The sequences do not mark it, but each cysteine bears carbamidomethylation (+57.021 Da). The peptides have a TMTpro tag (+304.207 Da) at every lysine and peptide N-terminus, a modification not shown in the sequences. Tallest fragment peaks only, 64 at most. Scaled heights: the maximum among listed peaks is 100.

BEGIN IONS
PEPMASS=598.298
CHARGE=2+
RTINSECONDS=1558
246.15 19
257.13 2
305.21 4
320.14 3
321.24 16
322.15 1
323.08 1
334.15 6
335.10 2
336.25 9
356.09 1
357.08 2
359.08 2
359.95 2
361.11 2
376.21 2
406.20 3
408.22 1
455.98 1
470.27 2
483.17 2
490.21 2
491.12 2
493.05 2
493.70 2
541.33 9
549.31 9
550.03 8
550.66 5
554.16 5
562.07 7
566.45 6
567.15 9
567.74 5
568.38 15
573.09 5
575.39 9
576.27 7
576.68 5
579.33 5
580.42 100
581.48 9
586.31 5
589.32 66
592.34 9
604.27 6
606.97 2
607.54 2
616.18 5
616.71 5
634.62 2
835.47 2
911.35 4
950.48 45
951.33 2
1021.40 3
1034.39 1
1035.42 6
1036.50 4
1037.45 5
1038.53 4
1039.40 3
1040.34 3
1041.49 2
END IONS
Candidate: ATDNEDAR
Est. probability: 99%
Theoretical neutral mass: 1194.5801 Da; Share of listed intensity explained: 35%; Bond coverage: 5 of 7; Source protein: Methionine ABC transporter ATP-binding protein (KY5_5510c, A0A291QG41); Position in protein: 383-390; Measured neutral mass: 1194.581 Da; Residues whose order the peaks leave open: T2-D3, N4-E5
Assignments: {"246.15": "y2+", "361.11": "y3+", "604.27": "y5+", "376.21": "b1+", "592.34": "b3+", "835.47": "b5+", "950.48": "b6+", "1021.40": "b7+", "586.31": "y5-H2O+", "575.39": "b3-NH3+", "589.32": "p-H2O++", "951.33": "b6+ iso1"}

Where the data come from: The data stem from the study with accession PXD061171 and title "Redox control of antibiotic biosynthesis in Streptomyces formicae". This sample is of Streptomyces formicae origin. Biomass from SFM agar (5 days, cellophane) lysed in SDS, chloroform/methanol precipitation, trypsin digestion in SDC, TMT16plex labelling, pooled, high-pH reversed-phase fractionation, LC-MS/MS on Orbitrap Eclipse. Cleavage enzyme: trypsin. Mass spectrometer: Orbitrap Eclipse. Fragmentation method: CID. Fragment tolerance: 0.5 m/z.